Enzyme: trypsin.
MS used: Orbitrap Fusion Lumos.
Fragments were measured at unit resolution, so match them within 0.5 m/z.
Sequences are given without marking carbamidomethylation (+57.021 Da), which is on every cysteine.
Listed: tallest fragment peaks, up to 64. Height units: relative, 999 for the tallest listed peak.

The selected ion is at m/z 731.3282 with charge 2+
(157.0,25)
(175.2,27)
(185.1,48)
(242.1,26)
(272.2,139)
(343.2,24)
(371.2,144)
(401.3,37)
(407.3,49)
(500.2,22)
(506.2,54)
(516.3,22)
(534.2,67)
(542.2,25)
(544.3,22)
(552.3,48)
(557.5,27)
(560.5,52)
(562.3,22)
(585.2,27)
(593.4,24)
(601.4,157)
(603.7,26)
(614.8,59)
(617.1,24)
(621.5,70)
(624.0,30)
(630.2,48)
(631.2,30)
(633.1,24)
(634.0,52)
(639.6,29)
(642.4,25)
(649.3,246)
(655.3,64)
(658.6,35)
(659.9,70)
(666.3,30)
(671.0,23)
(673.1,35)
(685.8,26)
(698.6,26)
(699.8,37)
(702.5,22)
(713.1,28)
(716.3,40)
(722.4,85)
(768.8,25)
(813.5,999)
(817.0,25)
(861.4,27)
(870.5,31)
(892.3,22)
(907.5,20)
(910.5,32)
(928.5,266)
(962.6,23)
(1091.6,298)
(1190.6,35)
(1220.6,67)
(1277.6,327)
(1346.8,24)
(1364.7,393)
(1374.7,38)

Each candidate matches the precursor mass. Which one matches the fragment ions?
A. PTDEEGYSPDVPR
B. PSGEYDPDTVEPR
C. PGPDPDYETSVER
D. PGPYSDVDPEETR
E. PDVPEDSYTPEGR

Result: B, PSGEYDPDTVEPR.

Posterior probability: 99%
Interpreted peaks: 175.2 = y1 | 185.1 = b2 | 242.1 = b3 | 272.2 = y2 | 343.2 = a4 | 371.2 = b4 | 401.3 = y3 | 407.3 = y7++ | 506.2 = a5 | 516.3 = b5-H2O | 534.2 = b5 | 601.4 = y5 | 649.3 = b6 | 716.3 = y6 | 722.4 = precursor-H2O++ | 813.5 = y7 | 861.4 = b8 | 910.5 = y8-H2O | 928.5 = y8 | 1091.6 = y9 | 1190.6 = b11 | 1220.6 = y10 | 1277.6 = y11 | 1364.7 = y12